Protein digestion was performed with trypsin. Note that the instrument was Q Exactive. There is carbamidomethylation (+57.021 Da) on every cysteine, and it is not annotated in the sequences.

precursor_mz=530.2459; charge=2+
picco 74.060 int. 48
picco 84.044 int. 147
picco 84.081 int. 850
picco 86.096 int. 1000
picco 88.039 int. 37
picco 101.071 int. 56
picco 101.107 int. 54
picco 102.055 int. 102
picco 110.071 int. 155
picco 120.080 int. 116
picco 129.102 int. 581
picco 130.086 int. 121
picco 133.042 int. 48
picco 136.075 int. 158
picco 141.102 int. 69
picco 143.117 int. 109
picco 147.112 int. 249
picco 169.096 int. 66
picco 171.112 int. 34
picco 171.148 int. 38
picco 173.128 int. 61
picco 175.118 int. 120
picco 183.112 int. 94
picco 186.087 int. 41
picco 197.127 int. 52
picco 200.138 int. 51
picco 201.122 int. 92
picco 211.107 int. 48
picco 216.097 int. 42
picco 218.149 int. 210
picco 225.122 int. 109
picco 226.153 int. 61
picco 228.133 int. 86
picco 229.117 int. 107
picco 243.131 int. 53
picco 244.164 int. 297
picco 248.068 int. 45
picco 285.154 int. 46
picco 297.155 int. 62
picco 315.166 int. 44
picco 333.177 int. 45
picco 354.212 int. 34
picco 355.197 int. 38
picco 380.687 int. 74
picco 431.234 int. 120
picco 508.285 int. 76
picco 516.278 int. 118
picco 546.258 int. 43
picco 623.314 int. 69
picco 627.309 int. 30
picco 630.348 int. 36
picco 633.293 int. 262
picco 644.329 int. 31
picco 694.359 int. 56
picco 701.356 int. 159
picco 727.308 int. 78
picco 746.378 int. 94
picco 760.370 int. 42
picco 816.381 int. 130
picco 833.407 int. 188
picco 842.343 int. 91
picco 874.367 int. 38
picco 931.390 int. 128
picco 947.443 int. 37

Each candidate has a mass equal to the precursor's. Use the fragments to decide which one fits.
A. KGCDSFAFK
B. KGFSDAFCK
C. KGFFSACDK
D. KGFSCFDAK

Which one? D, KGFSCFDAK. Matched ions (b and y): 3 for A, 4 for B, 4 for C and 7 for D.

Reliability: 90%
Explained peaks:
- imm(K-NH3), 84.08
- imm(D), 88.04
- a1, 101.11
- imm(F), 120.08
- y1-H2O, 129.10
- y1-NH3, 130.09
- imm(C(cam)), 133.04
- y1, 147.11
- b2-NH3, 169.10
- y2-H2O, 200.14
- y2-NH3, 201.12
- y2, 218.15
- y3-H2O, 315.17
- y3, 333.18
- y6, 727.31
- b7, 842.34
- y7, 874.37
- y8, 931.39
Apparently also in the isolation window: LNSLSDAANR (2+, m/z 530.77): y1 175.12, b2 228.13, y4 431.23, y5 546.26, y6 633.29, y7 746.38, y8 833.41, y9 947.44